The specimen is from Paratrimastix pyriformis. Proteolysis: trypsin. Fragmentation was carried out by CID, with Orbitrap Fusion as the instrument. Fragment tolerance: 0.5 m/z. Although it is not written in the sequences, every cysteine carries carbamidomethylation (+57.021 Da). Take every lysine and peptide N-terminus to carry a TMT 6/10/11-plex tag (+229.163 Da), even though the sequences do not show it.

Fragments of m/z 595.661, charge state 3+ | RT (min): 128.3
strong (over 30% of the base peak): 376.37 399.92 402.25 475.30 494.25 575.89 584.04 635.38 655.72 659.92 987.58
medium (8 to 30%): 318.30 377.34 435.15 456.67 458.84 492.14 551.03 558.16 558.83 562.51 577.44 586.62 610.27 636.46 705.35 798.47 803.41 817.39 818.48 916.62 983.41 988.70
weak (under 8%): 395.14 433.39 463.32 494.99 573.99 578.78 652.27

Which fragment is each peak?
318.30 -> y3^2+, 376.37 -> y1, 377.34 -> y1 iso1, 399.92 -> y4^2+, 435.15 -> y5^2+, 458.84 -> b6^2+, 475.30 -> y2, 494.25 -> b7^2+, 575.89 -> b8^2+, 635.38 -> y3, 636.46 -> y3 iso1, 655.72 -> b9^2+, 705.35 -> b10^2+, 798.47 -> y4, 817.39 -> b5, 818.48 -> b5 iso1, 916.62 -> b6, 987.58 -> b7, 988.70 -> b7 iso1

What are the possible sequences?
LIDDMVAYCVK 99%

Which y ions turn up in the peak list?
y1, y2, y3, y4 and y5.

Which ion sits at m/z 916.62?
At m/z 916.62 the ion is b6, which denotes the first 6 residues (LIDDMV), charge 1+.